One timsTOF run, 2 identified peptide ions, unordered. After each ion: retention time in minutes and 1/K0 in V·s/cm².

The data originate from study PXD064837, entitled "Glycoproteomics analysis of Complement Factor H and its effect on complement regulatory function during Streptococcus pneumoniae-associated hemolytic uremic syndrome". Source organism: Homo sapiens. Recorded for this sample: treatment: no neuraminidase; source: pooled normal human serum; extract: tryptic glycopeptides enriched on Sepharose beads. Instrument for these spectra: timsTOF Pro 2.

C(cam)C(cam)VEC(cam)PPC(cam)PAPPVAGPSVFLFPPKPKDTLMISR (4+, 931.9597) RT 18.1 min; 1/K0 = 1.065
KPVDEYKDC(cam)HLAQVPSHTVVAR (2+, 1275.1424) RT 9.6 min; 1/K0 = 1.167